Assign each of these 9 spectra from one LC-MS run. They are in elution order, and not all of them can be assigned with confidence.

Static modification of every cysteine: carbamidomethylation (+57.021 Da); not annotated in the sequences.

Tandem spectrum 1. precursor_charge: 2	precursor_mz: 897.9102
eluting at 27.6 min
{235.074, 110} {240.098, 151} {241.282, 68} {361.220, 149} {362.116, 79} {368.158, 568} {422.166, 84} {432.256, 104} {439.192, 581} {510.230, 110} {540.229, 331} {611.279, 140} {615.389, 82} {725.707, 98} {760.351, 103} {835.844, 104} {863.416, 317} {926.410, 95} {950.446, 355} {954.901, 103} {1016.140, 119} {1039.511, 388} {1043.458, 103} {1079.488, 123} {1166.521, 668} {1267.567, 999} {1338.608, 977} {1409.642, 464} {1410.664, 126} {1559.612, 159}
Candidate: Q[Deamidated]QQAATSESSQSEASVR
Certainty: 85%
Could also be: QQQAATSESSQSEASVR selected as M+1 (prob. 10%); QQ[Deamidated]QAATSESSQSEASVR (prob. 5%)
Mods: deamidation on Q1
Fragment matches (first sequence): b2-H2O (240.098); y3 (361.220); b3-H2O (368.158); y4 (432.256); b4-H2O (439.192); b5-H2O (510.230); b6-H2O (611.279); y15-H2O(2+) (760.351); y8 (863.416); y9 (950.446); y10 (1079.488); y11 (1166.521); y12 (1267.567); y13 (1338.608); y14 (1409.642)

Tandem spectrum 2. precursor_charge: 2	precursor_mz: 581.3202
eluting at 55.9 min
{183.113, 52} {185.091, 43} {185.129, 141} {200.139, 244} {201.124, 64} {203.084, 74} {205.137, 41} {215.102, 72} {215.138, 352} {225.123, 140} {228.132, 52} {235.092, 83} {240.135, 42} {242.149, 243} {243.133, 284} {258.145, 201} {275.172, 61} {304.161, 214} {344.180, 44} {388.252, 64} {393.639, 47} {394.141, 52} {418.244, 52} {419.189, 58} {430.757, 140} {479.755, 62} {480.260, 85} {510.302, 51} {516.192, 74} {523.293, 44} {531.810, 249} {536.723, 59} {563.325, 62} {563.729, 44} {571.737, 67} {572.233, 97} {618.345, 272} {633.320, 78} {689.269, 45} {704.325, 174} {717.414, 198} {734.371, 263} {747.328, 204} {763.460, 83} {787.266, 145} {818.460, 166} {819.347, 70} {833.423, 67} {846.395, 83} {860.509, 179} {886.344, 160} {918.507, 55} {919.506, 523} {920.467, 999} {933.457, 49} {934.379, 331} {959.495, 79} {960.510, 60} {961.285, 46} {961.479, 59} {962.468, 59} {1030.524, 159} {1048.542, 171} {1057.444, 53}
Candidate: IQ[Deamidated]TTVTELQK
Certainty: 98%
Mods: deamidation on Q2
Fragment matches: a2 (215.138); b2-H2O (225.123); b2 (243.133); y2-NH3 (258.145); y2 (275.172); b3 (344.180); y3 (388.252); y5 (618.345); y6 (717.414); y7 (818.460); y8 (919.506); y9 (1048.542)

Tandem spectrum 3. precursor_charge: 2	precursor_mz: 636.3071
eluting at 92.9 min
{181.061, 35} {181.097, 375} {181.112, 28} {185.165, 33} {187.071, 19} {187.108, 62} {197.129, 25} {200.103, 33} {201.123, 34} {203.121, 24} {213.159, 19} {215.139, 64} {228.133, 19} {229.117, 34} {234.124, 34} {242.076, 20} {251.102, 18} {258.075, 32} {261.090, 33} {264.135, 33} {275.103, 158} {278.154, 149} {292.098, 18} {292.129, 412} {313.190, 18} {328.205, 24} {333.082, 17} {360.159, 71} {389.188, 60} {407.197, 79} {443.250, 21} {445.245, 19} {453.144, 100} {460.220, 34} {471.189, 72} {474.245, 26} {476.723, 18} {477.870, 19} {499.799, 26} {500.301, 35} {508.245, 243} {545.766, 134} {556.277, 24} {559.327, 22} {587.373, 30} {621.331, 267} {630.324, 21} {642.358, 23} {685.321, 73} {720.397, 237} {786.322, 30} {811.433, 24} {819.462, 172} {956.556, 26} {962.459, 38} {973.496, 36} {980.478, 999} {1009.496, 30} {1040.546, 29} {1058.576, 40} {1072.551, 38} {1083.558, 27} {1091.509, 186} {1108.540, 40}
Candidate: YQ[Deamidated]CVVLTEMK
Certainty: 95%
Mods: deamidation on Q2
Fragment matches: b2-H2O (275.103); y2 (278.154); y3-H2O (389.188); y3 (407.197); VLTE internal (443.250); b3 (453.144); y4 (508.245); y9-H2O(2+) (545.766); y5 (621.331); y6 (720.397); y7 (819.462); y9-NH3 (1091.509); y9 (1108.540)

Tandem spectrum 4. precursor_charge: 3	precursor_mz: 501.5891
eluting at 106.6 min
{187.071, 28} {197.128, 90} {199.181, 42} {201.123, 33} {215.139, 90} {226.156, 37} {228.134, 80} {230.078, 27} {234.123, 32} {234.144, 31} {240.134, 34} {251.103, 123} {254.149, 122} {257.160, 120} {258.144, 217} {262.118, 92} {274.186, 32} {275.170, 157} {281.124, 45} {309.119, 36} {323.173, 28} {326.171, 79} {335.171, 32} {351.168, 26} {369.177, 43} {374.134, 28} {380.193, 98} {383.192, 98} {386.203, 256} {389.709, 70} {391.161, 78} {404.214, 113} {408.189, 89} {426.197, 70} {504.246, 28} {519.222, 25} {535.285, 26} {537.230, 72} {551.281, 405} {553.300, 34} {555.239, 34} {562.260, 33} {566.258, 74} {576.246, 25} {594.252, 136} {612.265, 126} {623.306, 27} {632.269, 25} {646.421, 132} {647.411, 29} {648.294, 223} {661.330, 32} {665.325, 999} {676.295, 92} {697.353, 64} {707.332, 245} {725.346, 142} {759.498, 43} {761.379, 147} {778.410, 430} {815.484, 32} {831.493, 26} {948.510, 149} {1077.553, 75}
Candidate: GDGPVQ[Deamidated]GIINFEQK
Certainty: 99%
Mods: deamidation on Q6
Fragment matches: Q[Deamidated]G internal (187.071); PV internal (197.128); IN internal (228.134); b3 (230.078); NF-CO internal (234.123); GPV internal (254.149); y2-H2O (257.160); y2-NH3 (258.144); NF internal (262.118); y2 (275.170); b4-H2O (309.119); PVQ[Deamidated] internal (326.171); DGPV internal (369.177); GPVQ[Deamidated] internal (383.192); y3-H2O (386.203); y6(2+) (389.709); NFE internal (391.161); y3 (404.214); b5-H2O (408.189); b5 (426.197); INFE internal (504.246); NFEQ internal (519.222); b6-H2O (537.230); y4 (551.281); b6 (555.239); b7-H2O (594.252); b7 (612.265); y5-NH3 (648.294); y5 (665.325); a8 (697.353); b8-H2O (707.332); b8 (725.346); y6-NH3 (761.379); y6 (778.410); y8 (948.510); y9 (1077.553)

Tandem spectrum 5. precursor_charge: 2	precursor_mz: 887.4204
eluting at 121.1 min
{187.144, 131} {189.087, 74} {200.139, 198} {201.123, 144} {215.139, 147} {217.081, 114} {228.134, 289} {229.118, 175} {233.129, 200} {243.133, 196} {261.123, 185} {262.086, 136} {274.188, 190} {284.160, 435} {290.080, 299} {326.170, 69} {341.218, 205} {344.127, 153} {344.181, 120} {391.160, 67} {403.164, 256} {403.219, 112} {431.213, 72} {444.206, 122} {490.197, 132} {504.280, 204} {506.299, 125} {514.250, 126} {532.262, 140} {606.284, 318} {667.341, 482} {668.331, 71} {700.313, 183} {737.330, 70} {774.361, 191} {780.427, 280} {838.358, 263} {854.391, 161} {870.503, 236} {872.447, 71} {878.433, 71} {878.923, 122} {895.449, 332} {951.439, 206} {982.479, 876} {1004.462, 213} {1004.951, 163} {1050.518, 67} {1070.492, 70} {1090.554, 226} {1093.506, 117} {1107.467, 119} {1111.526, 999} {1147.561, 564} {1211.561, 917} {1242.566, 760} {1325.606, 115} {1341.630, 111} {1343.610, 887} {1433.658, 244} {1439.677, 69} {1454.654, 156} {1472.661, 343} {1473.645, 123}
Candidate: STLQ[Deamidated]TMESDIYTEVR
Certainty: 99%
Mods: deamidation on Q4
Fragment matches: TL-CO internal (187.144); b2 (189.087); DI-CO internal (201.123); TL internal (215.139); ES internal (217.081); DI internal (229.118); LQ[Deamidated] internal (243.133); y2 (274.188); b3-H2O (284.160); TLQ[Deamidated]-H2O internal (326.170); TLQ[Deamidated] internal (344.181); a4 (403.219); b4 (431.213); y4 (504.280); b5-H2O (514.250); b5 (532.262); y5 (667.341); y6 (780.427); y7-NH3 (878.433); y7 (895.449); y8 (982.479); y9-H2O (1093.506); y9 (1111.526); y10 (1242.566); y11-H2O (1325.606); y11 (1343.610); y12-H2O (1454.654); y12 (1472.661)

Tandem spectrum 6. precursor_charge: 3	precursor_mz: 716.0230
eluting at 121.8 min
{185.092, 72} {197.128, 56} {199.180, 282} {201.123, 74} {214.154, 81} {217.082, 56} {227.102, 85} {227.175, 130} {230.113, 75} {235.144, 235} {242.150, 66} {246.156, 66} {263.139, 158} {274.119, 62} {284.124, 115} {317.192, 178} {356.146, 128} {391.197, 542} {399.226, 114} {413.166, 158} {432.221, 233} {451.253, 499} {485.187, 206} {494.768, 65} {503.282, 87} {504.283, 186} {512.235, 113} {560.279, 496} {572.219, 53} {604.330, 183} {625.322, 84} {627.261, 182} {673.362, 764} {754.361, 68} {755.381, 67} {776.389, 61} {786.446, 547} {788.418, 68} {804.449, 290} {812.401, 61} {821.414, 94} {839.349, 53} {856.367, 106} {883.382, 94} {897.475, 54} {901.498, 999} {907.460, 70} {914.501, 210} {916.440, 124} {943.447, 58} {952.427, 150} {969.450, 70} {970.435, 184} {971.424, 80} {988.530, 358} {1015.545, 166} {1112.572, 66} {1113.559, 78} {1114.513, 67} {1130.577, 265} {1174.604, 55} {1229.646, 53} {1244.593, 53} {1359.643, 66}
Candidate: YVQLPADEVDTQLLQDAAR selected as M+1
Certainty: 90%
Mods: none
Fragment matches: LL-CO internal (199.180); QL-CO internal (214.154); DT internal (217.082); LL internal (227.175); TQ internal (230.113); a2 (235.144); QL internal (242.150); y2 (246.156); b2 (263.139); PAD internal (284.124); y3 (317.192); b3 (391.197); PADE internal (413.166); y4 (432.221); b4 (504.283); PADEV internal (512.235); y5 (560.279); PADEVD internal (627.261); y6 (673.362); y7 (786.446); y15-H2O(2+) (812.401); y15(2+) (821.414); y8-NH3 (897.475); y8 (914.501); b8 (916.440); y9 (1015.545); y10-H2O (1112.572); y10-NH3 (1113.559); y10 (1130.577); y11 (1229.646); b12 (1359.643)

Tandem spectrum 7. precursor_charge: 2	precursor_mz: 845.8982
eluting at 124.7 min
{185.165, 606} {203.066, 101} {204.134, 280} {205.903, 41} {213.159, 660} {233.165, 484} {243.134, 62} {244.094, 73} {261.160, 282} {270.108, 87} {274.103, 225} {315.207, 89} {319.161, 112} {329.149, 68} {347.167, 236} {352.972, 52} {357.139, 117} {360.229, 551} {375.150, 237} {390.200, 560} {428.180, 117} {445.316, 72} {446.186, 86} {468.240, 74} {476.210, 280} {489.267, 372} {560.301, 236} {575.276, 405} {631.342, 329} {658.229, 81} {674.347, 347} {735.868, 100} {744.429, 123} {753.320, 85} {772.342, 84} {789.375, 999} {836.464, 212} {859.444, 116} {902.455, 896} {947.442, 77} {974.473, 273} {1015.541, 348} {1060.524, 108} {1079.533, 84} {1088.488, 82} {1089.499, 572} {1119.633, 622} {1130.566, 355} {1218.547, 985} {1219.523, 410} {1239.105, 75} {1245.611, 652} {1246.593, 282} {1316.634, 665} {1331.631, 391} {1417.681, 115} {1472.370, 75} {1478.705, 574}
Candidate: SDATADDLIDVVEGN[Deamidated]R
Certainty: 99%
Mods: deamidation on N15
Fragment matches: b2 (203.066); b3 (274.103); y3 (347.167); b4-H2O (357.139); b4 (375.150); b5-H2O (428.180); b5 (446.186); y4 (476.210); y5 (575.276); b7-H2O (658.229); y6 (674.347); y7-NH3 (772.342); y7 (789.375); y8 (902.455); y9 (1015.541); y10 (1130.566); y12 (1316.634); y13 (1417.681)
Likely also present: VIFLEDDDIAAVADGK, 2+, precursor 845.94. Ions: y2 (204.134); b2 (213.159); y3 (319.161); b3 (360.229); y4 (390.200); y5 (489.267); y6 (560.301); y7 (631.342); y8 (744.429); y10 (974.473); b9 (1060.524); y11 (1089.499); y12 (1218.547); y13 (1331.631); y14 (1478.705)

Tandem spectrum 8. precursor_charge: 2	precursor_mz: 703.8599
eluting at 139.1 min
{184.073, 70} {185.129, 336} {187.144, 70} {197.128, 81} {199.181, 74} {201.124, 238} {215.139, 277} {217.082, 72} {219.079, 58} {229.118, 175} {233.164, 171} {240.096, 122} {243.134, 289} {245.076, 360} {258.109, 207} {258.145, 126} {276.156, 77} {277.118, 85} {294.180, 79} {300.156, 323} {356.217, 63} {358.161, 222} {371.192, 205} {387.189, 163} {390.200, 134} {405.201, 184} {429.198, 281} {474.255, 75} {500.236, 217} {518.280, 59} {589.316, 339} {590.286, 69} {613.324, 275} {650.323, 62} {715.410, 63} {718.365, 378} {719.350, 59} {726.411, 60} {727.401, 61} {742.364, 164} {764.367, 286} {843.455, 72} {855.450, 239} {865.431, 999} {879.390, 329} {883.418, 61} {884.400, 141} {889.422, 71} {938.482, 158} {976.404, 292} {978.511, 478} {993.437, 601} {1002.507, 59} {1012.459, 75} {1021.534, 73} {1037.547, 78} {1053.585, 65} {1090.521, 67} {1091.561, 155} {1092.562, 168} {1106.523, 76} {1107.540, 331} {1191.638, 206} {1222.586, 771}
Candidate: ALDELFEAIEQ[Deamidated]K
Certainty: 99%
Mods: deamidation on Q11
Fragment matches: b2 (185.129); LD-CO internal (201.124); EL-CO internal (215.139); DE-CO internal (217.082); LD internal (229.118); EL internal (243.134); DE internal (245.076); y2-H2O (258.145); y2 (276.156); FE internal (277.118); b3 (300.156); LDE internal (358.161); y3-H2O (387.189); ELF internal (390.200); y3 (405.201); b4 (429.198); y4 (518.280); y5 (589.316); y6 (718.365); y7 (865.431); b8 (889.422); y8 (978.511); b9 (1002.507); y9-NH3 (1090.521); y9 (1107.540); y10 (1222.586)

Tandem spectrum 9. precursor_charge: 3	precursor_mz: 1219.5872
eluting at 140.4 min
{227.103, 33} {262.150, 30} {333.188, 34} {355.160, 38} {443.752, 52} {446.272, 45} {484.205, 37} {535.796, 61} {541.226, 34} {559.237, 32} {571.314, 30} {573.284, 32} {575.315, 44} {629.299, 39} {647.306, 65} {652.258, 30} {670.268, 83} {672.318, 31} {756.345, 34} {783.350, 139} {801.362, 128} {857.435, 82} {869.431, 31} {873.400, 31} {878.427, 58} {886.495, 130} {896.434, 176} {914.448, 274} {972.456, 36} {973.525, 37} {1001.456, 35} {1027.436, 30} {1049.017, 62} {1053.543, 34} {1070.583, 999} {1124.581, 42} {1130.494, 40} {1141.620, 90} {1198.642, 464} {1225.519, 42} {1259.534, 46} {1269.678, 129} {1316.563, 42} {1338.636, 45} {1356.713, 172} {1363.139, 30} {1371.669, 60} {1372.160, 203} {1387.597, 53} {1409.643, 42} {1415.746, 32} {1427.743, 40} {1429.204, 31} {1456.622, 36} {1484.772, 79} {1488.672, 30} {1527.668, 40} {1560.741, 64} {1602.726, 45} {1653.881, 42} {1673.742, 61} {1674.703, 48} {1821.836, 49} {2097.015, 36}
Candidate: EGSLGDELLPLGYSEPEQ[Deamidated]QEGASAGAPSPTLELASR
Certainty: 50%
Could also be: EGSLGDELLPLGYSEPEQQ[Deamidated]EGASAGAPSPTLELASR (prob. 45%)
Localization is not certain.
Fragment matches (first sequence): EP internal (227.103); y2 (262.150); y3 (333.188); y8(2+) (443.752); y4 (446.272); PEQ[Deamidated]Q internal (484.205); y10(2+) (535.796); b6-H2O (541.226); b6 (559.237); y11(2+) (571.314); y5 (575.315); PLGYSE internal (647.306); b7-H2O (670.268); b8-H2O (783.350); b8 (801.362); y8 (886.495); b9-H2O (896.434); b9 (914.448); y9 (973.525); y21(2+) (1049.017); y10 (1070.583); b11 (1124.581); y11 (1141.620); y12 (1198.642); y13 (1269.678); y14 (1356.713); y27-H2O(2+) (1363.139); y27(2+) (1372.160); y15 (1427.743); y16 (1484.772); b15 (1560.741); y21 (2097.015)

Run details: Sampled organism(s): Homo sapiens. The sample: run type: fraction series; material: cell lysate tryptic digest; method: 2D SCX-RP UHPLC-MS/MS, long gradients; fraction: SCX 10 mM salt step. The protease used was trypsin. Tandem mass spectra were obtained by HCD.